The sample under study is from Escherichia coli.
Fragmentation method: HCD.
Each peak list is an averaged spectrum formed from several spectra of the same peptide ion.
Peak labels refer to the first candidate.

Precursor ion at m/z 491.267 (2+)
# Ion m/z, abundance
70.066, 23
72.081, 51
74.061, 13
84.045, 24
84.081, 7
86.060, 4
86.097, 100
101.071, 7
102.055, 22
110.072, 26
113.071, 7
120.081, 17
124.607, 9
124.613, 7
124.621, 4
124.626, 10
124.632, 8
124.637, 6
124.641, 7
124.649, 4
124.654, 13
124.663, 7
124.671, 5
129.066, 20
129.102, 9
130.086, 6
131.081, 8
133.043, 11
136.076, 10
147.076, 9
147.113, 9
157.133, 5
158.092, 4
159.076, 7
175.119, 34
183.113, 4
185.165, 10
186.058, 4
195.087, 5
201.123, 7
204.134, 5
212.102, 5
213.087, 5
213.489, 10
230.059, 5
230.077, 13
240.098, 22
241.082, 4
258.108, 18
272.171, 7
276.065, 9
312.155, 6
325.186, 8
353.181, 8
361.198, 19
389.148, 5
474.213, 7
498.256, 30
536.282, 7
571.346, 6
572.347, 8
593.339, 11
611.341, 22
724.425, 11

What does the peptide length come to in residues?
7 residues long.

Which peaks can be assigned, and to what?
175.12,y1 +R
361.20,y2 +W
498.26,y3 +H
611.34,y4 +I
724.43,y5 +I
258.11,b2 +EQ
158.09,y1-NH3
240.10,b2-H2O
241.08,b2-NH3
353.18,b3-H2O
102.06,a1
84.05,Imm-E-H2O
86.10,Imm-L/I
101.07,Imm-Q
110.07,Imm-H

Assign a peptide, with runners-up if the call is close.
EQIIHWR
Est. probability: 99%
Could also be: none